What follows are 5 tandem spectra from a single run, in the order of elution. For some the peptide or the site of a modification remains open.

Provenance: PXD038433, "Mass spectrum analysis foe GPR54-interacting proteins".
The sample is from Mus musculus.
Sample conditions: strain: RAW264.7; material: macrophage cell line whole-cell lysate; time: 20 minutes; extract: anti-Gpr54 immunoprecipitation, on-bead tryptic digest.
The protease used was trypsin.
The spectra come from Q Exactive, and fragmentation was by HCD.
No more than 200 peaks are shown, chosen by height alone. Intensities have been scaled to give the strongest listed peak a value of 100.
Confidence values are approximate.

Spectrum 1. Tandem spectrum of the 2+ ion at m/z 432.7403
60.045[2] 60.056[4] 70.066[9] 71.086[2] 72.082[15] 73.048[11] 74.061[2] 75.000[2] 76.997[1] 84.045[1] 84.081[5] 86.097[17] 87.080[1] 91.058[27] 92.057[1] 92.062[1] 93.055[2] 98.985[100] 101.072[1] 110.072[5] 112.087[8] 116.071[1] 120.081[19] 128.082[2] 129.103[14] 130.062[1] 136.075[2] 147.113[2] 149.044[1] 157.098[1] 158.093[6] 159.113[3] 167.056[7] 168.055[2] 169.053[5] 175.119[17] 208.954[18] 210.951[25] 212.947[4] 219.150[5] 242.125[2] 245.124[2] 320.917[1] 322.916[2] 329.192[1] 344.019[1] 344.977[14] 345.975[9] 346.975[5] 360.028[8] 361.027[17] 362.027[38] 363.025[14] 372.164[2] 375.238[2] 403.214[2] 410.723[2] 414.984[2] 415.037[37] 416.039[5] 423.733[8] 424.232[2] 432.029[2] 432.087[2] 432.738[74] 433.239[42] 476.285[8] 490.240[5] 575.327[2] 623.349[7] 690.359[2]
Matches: {"(fo)-GRFTISR": "possible"}
Precursor neutral mass: 863.466 Da
Peak identities: 175.119 = y1, 375.238 = y3, 476.285 = y4, 623.349 = y5, 242.125 = b2, 490.240 = b4, 690.359 = b6, 158.093 = y1-NH3, 245.124 = y2-NH3, 372.164 = b3-NH3, 423.733 = precursor-H2O^2, 432.738 = precursor^2, 60.045 = imm. S, 74.061 = imm. T, 86.097 = imm. L/I, 112.087 = imm. R-NH3, 120.081 = imm. F, 424.232 = precursor-H2O^2 isotope, 433.239 = precursor^2 isotope

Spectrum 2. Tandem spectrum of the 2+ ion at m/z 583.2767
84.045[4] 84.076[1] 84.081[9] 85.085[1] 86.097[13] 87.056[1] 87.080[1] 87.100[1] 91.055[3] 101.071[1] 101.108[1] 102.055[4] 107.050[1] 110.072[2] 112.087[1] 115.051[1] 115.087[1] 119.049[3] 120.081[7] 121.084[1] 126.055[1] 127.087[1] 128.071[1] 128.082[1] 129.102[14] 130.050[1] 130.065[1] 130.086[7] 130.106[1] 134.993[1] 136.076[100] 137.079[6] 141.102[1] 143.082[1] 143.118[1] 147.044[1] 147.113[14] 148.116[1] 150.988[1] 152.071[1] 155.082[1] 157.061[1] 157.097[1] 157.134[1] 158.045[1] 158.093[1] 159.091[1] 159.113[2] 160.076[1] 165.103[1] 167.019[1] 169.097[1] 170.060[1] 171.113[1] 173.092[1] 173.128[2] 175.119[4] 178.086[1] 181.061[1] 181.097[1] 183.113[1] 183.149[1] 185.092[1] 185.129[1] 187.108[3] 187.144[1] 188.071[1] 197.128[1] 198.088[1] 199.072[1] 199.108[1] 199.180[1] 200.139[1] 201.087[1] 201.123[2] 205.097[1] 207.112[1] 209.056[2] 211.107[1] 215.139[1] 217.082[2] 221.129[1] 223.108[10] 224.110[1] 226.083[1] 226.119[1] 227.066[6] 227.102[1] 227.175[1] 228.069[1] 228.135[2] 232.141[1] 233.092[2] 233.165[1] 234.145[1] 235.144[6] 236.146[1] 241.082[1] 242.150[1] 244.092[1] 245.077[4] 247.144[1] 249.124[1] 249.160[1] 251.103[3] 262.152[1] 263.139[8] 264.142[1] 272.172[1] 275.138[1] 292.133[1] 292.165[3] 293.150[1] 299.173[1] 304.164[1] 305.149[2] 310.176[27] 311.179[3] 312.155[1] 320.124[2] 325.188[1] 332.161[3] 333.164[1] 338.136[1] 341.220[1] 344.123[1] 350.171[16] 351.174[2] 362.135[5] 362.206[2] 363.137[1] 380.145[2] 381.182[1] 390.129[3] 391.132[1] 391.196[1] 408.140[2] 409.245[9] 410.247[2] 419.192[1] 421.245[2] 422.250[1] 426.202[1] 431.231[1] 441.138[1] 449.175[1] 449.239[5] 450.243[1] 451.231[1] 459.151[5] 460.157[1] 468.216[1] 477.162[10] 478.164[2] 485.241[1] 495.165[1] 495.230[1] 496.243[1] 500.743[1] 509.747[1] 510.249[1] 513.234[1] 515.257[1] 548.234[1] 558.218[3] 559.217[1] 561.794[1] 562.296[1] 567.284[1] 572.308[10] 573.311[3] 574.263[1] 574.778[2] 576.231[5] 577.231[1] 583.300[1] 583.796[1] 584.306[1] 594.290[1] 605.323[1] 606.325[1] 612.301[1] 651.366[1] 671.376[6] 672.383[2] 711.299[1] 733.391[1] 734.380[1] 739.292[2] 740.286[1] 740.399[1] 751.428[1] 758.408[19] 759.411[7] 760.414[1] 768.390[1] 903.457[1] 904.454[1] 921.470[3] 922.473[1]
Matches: {"(fo)-ESYSVYVYK": "probable", "ES(fo)YSVYVYK": "unlikely"}
Too few site-determining ions to place the modification firmly.
Formula: C55H76N10O18 | Explained intensity: 74% | Precursor neutral mass: 1164.539 Da
Peak identities (best match): 147.113 = y1, 310.176 = y2, 409.245 = y3, 572.308 = y4, 671.376 = y5, 758.408 = y6, 921.470 = y7, 158.045 = b1, 245.077 = b2, 408.140 = b3, 129.102 = y1-H2O, 130.086 = y1-NH3, 292.165 = y2-H2O, 293.150 = y2-NH3, 740.399 = y6-H2O, 903.457 = y7-H2O, 496.243 = y8-NH3^2, 227.066 = b2-H2O, 390.129 = b3-H2O, 477.162 = b4-H2O, 576.231 = b5-H2O, 739.292 = b6-H2O, 130.050 = a1, 217.082 = a2, 380.145 = a3, 159.113 = internal SV-CO, 169.097 = internal SV-H2O, 187.108 = internal SV, 223.108 = internal SY-CO, 233.092 = internal SY-H2O, 235.144 = internal VY-CO, 251.103 = internal SY, 263.139 = internal VY, 320.124 = internal SYS-H2O, 332.161 = internal YSV-H2O, 338.136 = internal SYS, 350.171 = internal YSV, 362.206 = internal VYV, 426.202 = internal YVY, 449.239 = internal SVYV, 513.234 = internal YSVY, 84.045 = imm. E-H2O, 84.081 = imm. K-NH3, 101.108 = imm. K, 102.055 = imm. E, 136.076 = imm. Y, 85.085 = imm. K-NH3 isotope, 137.079 = imm. Y isotope, 148.116 = y1 isotope, 224.110 = internal SY-CO isotope, 228.069 = b2-H2O isotope, 236.146 = internal VY-CO isotope, 264.142 = internal VY isotope, 311.179 = y2 isotope, 333.164 = internal YSV-H2O isotope, 351.174 = internal YSV isotope, 391.132 = b3-H2O isotope, 410.247 = y3 isotope, 450.243 = internal SVYV isotope, 478.164 = b4-H2O isotope, 573.311 = y4 isotope, 577.231 = b5-H2O isotope, 672.383 = y5 isotope, 759.411 = y6 isotope, 760.414 = y6 2nd isotope, 904.454 = y7-H2O isotope, 922.473 = y7 isotope

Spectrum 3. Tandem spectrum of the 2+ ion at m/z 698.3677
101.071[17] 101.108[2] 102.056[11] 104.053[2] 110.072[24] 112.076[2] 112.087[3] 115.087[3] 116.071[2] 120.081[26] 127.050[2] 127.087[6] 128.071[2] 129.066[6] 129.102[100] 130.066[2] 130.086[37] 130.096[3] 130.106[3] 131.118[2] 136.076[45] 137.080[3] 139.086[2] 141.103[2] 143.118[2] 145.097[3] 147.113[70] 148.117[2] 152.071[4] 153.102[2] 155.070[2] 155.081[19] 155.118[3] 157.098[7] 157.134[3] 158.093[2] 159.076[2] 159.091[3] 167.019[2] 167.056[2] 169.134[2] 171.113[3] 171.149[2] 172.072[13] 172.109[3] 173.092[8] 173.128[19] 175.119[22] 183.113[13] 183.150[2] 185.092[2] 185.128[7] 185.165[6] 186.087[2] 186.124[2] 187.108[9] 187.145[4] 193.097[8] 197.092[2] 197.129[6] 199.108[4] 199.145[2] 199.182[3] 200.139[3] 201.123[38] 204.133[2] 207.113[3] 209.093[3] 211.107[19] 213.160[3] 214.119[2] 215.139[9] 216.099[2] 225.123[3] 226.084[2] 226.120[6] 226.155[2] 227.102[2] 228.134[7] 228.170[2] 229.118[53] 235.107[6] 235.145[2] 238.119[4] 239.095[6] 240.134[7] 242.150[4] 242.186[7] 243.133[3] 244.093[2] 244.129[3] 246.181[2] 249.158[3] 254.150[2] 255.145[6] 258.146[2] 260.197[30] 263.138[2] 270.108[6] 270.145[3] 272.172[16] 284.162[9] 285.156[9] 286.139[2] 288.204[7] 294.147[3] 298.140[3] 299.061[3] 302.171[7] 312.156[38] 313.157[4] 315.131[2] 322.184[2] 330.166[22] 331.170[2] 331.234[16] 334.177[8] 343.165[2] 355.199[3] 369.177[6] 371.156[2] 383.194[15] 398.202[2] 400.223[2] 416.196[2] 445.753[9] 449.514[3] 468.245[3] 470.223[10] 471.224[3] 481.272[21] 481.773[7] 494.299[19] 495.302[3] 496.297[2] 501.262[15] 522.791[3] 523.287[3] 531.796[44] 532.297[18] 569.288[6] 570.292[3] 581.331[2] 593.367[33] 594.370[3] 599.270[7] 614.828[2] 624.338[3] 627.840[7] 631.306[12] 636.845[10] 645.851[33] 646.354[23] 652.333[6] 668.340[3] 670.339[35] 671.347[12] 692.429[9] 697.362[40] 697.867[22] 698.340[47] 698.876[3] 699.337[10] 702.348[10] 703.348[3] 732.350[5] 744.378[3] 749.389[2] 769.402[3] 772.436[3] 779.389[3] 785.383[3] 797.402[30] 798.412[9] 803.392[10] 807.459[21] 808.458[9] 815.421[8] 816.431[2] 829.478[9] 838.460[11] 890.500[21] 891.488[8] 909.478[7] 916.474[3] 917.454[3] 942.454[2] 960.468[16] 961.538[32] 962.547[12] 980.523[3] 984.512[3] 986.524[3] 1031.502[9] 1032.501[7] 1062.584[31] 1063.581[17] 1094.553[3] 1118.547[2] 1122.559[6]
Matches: not identified
Precursor neutral mass: 1394.721 Da

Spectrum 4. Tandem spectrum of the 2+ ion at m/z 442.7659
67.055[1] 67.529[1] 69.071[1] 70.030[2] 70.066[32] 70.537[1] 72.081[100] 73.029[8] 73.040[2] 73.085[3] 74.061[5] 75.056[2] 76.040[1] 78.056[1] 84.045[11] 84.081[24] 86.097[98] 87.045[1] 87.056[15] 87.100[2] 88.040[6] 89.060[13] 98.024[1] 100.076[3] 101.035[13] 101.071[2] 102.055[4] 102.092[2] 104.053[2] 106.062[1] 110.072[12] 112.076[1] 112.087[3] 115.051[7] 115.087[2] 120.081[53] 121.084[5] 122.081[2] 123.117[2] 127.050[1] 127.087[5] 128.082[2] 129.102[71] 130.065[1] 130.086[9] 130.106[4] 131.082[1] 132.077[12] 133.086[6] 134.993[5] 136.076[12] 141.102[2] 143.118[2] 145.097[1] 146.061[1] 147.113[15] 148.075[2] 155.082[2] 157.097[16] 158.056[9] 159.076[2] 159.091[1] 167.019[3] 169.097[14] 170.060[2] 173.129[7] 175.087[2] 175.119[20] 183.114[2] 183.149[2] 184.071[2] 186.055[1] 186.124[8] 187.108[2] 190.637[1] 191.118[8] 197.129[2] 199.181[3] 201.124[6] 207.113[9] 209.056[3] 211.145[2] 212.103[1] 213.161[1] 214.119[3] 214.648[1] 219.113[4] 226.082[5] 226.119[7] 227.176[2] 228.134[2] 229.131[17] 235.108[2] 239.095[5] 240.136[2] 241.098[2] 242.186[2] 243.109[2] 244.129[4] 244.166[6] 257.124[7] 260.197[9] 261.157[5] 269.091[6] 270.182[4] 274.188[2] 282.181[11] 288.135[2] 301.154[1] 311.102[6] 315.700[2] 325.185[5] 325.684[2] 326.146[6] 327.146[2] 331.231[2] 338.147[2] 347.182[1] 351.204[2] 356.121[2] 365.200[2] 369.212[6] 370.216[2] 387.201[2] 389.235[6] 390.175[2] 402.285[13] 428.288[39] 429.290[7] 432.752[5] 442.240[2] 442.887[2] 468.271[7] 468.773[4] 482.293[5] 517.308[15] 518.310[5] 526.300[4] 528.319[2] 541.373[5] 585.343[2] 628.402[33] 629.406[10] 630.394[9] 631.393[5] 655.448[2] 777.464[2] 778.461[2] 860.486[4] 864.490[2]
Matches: {"(carb)-GGVSLPALK": "likely"}
Precursor neutral mass: 883.517 Da
Peak identities: 147.113 = y1, 260.197 = y2, 331.231 = y3, 428.288 = y4, 214.648 = y4^2, 541.373 = y5, 628.402 = y6, 101.035 = b1, 158.056 = b2, 257.124 = b3, 129.102 = y1-H2O, 130.086 = y1-NH3, 242.186 = y2-H2O, 326.146 = b4-H2O, 73.040 = a1, 229.131 = a3, 141.102 = internal PA-CO, 157.097 = internal GV, 169.097 = internal PA, 173.129 = internal SL-CO, 183.114 = internal SL-H2O, 183.149 = internal LP-CO, 187.108 = internal VS, 201.124 = internal SL, 211.145 = internal LP, 226.119 = internal GVS-H2O, 244.129 = internal GVS, 282.181 = internal LPA, 369.212 = internal SLPA, 70.066 = imm. P, 72.081 = imm. V, 84.081 = imm. K-NH3, 86.097 = imm. L/I, 73.085 = imm. V isotope, 87.100 = imm. L/I isotope, 130.106 = y1-H2O isotope, 370.216 = internal SLPA isotope, 429.290 = y4 isotope, 629.406 = y6 isotope

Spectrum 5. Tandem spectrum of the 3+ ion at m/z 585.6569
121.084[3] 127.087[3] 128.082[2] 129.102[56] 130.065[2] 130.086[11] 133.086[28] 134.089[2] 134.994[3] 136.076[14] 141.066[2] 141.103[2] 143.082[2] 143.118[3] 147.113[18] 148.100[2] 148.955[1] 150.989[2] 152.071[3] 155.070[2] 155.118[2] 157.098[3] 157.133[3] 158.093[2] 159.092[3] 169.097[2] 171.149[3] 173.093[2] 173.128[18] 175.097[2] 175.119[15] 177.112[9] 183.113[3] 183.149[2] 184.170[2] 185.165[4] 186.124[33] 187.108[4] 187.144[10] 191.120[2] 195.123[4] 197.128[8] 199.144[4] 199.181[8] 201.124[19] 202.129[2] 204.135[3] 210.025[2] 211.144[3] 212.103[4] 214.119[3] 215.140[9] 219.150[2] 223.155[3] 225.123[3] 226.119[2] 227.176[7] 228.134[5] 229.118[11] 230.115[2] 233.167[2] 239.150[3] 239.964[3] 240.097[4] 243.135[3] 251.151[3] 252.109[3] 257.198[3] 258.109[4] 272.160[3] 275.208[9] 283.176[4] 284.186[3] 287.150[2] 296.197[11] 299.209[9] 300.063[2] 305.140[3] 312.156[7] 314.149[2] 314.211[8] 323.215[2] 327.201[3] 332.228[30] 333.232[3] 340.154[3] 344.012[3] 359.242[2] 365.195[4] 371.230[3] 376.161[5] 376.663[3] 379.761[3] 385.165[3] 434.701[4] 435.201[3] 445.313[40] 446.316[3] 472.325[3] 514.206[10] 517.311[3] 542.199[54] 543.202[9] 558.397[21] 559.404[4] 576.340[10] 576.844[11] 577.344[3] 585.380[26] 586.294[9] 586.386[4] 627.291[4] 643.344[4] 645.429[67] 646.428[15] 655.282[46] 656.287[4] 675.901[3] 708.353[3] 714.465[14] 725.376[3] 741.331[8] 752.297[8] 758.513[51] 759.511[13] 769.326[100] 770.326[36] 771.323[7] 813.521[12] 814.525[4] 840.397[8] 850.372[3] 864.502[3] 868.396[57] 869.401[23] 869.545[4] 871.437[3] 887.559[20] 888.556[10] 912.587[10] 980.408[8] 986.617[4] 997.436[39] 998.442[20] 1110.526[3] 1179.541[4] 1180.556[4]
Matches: {"(fo)-DFNHINVELSLLGKK": "probable"}
Formula: C79H127N21O24 | Explained intensity: 73% | Precursor neutral mass: 1753.949 Da
Peak identities: 147.113 = y1, 275.208 = y2, 332.228 = y3, 445.313 = y4, 558.397 = y5, 645.429 = y6, 323.215 = y6^2, 758.513 = y7, 379.761 = y7^2, 887.559 = y8, 986.617 = y9, 675.901 = y12^2, 542.199 = b4, 655.282 = b5, 769.326 = b6, 385.165 = b6^2, 868.396 = b7, 434.701 = b7^2, 997.436 = b8, 1110.526 = b9, 129.102 = y1-H2O, 130.086 = y1-NH3, 257.198 = y2-H2O, 314.211 = y6-H2O^2, 869.545 = y8-H2O, 752.297 = b6-NH3, 376.161 = b6-H2O^2, 980.408 = b8-NH3, 1179.541 = b10-H2O, 514.206 = a4, 627.291 = a5, 741.331 = a6, 840.397 = a7, 173.128 = internal LS-CO, 183.113 = internal LS-H2O, 186.124 = internal GK, 199.181 = internal LL-CO, 201.124 = internal LS, 214.119 = internal NV, 215.140 = internal EL-CO, 223.155 = internal HI-CO, 225.123 = internal EL-H2O, 227.176 = internal LL, 228.134 = internal IN, 229.118 = internal VE, 243.135 = internal EL, 251.151 = internal HI, 252.109 = internal NH, 299.209 = internal LGK, 327.201 = internal INV, 365.195 = internal NHI, 371.230 = internal SLLG, 202.129 = internal LS isotope, 333.232 = y3 isotope, 376.663 = b6-H2O^2 isotope, 435.201 = b7^2 isotope, 446.316 = y4 isotope, 543.202 = b4 isotope, 559.404 = y5 isotope, 646.428 = y6 isotope, 656.287 = b5 isotope, 759.511 = y7 isotope, 770.326 = b6 isotope, 771.323 = b6 2nd isotope, 869.401 = b7 isotope, 888.556 = y8 isotope, 998.442 = b8 isotope